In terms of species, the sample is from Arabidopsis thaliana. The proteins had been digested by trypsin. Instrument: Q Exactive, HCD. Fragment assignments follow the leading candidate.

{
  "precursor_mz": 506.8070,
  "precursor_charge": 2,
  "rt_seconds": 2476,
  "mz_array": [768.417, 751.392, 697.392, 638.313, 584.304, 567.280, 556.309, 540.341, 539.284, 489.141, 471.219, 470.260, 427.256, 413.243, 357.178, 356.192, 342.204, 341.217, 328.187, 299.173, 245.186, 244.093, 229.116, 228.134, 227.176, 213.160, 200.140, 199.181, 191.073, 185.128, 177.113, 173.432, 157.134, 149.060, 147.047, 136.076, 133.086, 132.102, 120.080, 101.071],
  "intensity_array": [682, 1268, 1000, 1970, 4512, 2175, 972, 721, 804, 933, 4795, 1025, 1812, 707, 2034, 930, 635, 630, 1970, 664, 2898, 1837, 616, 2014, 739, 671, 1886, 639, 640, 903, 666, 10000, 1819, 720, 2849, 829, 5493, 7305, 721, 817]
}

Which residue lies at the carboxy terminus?
L/I, that is, leucine or isoleucine.

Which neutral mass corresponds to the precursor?
Result 1011.599 Da; calc: (m/z − 1.00728) × 2.

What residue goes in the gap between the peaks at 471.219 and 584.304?
The difference is 113.085, which corresponds to leucine or isoleucine (L/I), residue mass 113.084.

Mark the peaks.
132.102 -> y1 +L; 245.186 -> y2 +I; 228.134 -> b2 +NL; 356.192 -> b3 +Q; 471.219 -> b4 +D; 584.304 -> b5 +I; 697.392 -> b6 +I; 768.417 -> b7 +A; 227.176 -> y2-H2O; 567.280 -> b5-NH3; 751.392 -> b7-NH3; 200.140 -> a2; 556.309 -> a5; 342.204 -> internal-DII; 357.178 -> internal-LQD; 470.260 -> internal-LQDI; 101.071 -> Imm-Q

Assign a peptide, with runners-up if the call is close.
NLQDIIAIL - 99%

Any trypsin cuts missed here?
It has none.